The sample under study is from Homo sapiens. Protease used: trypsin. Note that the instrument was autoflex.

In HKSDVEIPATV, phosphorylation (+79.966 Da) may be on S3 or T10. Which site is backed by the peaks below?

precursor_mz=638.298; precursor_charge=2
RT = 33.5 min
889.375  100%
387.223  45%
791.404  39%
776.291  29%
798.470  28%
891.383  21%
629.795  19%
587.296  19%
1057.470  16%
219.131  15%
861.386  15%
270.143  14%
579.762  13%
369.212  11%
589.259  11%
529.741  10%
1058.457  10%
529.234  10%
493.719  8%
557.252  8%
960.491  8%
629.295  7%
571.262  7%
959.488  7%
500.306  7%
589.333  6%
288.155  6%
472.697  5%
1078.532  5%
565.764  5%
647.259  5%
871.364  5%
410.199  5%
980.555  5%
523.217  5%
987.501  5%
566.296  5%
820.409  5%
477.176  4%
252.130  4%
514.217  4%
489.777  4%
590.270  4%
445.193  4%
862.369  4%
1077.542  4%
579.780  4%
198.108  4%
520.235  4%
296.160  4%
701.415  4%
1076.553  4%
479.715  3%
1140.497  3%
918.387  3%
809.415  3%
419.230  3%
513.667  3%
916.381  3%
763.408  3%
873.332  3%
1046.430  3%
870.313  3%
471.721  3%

Placement on S3 fits y4 at 387.223, b6 at 776.291 and b7 at 889.375; placement on T10 does not. Site assignment: S3 (HKS(ph)DVEIPATV).

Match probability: 99%
Marked peaks:
m/z 219.13: y2
m/z 270.14: internal PAT
m/z 369.21: y4-H2O
m/z 387.22: y4
m/z 445.19: b7^2
m/z 493.72: b8^2
m/z 500.31: y5
m/z 520.24: b9-H2O^2
m/z 529.23: b9^2
m/z 579.76: b10^2
m/z 629.30: parent-H2O^2
m/z 647.26: b5
m/z 776.29: b6
m/z 791.40: b7-H3PO4
m/z 861.39: a7
m/z 871.36: b7-H2O
m/z 889.38: b7
m/z 959.49: b9-H3PO4
m/z 960.49: b9-H3PO4 13C
m/z 1057.47: b9
m/z 1140.50: b10-H2O